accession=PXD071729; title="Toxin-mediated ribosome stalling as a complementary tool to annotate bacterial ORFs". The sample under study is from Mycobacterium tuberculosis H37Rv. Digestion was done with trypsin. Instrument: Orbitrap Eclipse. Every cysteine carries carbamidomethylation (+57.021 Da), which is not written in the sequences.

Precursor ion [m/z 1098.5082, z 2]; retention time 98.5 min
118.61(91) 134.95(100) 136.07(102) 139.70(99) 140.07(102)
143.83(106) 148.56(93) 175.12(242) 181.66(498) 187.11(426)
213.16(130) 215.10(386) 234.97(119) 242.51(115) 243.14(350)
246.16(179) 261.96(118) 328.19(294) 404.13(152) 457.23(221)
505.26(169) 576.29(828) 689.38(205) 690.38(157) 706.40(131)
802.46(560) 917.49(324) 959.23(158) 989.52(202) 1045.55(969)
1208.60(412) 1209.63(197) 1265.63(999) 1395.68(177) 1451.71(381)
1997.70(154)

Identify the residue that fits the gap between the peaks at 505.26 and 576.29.
The gap equals 71.03 and corresponds to alanine (A), which has a residue mass of 71.04.

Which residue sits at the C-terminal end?
R = arginine.

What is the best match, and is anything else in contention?
DVLEAGCGEGYGADLIACVAR [very strong]

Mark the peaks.
136.07 -> Imm-Y; 175.12 -> y1; 187.11 -> a2; 213.16 -> int VL; 215.10 -> b2; 243.14 -> int LE; 246.16 -> y2; 328.19 -> b3; 404.13 -> int GCGE; 457.23 -> b4; 505.26 -> y4; 576.29 -> y5; 689.38 -> y6; 802.46 -> y7; 917.49 -> y8; 1045.55 -> y10; 1208.60 -> y11; 1265.63 -> y12; 1451.71 -> y14